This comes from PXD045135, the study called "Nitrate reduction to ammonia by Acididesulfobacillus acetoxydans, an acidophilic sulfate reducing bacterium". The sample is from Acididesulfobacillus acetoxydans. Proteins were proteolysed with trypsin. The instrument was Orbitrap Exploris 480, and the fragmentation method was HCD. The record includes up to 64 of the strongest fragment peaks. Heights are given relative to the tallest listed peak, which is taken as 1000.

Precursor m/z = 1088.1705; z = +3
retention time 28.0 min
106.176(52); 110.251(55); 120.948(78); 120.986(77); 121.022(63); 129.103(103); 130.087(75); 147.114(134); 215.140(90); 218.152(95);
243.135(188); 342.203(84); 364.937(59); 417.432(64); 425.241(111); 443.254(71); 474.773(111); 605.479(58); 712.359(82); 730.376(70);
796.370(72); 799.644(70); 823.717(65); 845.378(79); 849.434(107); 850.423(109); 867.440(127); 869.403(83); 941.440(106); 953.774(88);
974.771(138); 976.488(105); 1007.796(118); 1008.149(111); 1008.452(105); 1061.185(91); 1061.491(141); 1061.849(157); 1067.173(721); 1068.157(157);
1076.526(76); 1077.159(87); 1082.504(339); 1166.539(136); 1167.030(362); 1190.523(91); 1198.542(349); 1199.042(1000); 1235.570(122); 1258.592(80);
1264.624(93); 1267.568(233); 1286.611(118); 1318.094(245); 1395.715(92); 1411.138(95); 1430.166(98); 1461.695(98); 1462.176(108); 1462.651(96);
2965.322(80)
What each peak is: 147.11 (y1 +K), 218.15 (y2 +A), 474.77 (y8++), 1198.54 (y21++), 243.14 (b2 +EL), 342.20 (b3 +V), 443.25 (b4 +T), 730.38 (b6 +WT), 867.44 (b7 +H), 1264.62 (b11), 869.40 (b15++), 129.10 (y1-H2O), 130.09 (y1-NH3), 1166.54 (y21-CH4SO++), 425.24 (b4-H2O), 712.36 (b6-H2O), 849.43 (b7-H2O), 796.37 (b14-H2O++), 215.14 (a2), 1082.50 (precursor-NH3+++)
Peptide: ELVTWTHPANDEDTQMMAEDNLRM(+15.99)SLAK - possible; ELVTWTHPANDEDTQMM(+15.99)AEDNLRMSLAK - unlikely; ELVTWTHPANDEDTQM(+15.99)MAEDNLRMSLAK - unlikely
Same sequence; the site is what is uncertain.
Source protein: CoB--CoM heterodisulfide reductase 1 iron-sulfur subunit A (DEACI_0457, A0A8S0W1S7) | Taxon: Acididesulfobacillus acetoxydans